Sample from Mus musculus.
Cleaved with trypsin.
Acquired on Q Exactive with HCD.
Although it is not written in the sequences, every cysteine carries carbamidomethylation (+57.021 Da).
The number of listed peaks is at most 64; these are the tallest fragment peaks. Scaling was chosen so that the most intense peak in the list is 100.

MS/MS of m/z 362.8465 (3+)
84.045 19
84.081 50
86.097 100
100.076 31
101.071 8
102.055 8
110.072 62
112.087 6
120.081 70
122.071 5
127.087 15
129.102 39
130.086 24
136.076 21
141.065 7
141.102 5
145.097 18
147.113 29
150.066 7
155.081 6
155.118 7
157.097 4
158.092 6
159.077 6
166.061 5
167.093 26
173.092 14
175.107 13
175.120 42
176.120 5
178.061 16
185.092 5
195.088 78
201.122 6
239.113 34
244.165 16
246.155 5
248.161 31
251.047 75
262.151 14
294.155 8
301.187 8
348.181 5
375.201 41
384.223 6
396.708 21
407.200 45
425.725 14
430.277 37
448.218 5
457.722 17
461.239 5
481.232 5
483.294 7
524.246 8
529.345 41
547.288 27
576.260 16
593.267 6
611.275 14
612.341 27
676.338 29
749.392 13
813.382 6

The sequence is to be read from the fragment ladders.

The neutral mass is 1085.518 Da for the 3+ precursor at m/z 362.8465.

In the y series, reading runs from the C-terminus and begins at water plus a proton (19.018):
y1 147.113: +128.095 = K
y2 244.165: +97.052 = P
y3 301.187: +57.022 = G
y4 448.218: +147.031 = M(+15.99)
y5 547.288: +99.070 = V
y6 676.338: +129.050 = E
y7 813.382: +137.044 = H
From the end of the y ladder to the whole peptide (MH+): 273.14 = a gap (residues unknown)

Combined: [273.14 Da]HEVM[Oxidation]GPK. These steps give only the mass of each gap.

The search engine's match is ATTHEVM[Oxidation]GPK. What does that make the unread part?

ATT accounts for the 273.14 gap (calc. 273.132).
The whole peptide comes to 1085.518 Da, against 1085.518 measured.

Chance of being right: 99%
Fragment ions:
| m/z | ion |
|---|---|
| 84.045 | immonium E-H2O |
| 84.081 | immonium K-NH3 |
| 102.055 | immonium E |
| 110.072 | immonium H |
| 129.102 | y1-H2O+ |
| 130.086 | y1-NH3+ |
| 145.097 | a2+ |
| 147.113 | y1+ |
| 155.081 | b2-H2O+ |
| 173.092 | b2+ |
| 244.165 | y2+ |
| 301.187 | y3+ |
| 375.201 | y7-CH4SO++ |
| 384.223 | y4-CH4SO+ |
| 407.200 | y7++ |
| 425.725 | y8-CH4SO++ |
| 448.218 | y4+ |
| 457.722 | y8++ |
| 483.294 | y5-CH4SO+ |
| 547.288 | y5+ |
| 676.338 | y6+ |
| 749.392 | y7-CH4SO+ |
| 813.382 | y7+ |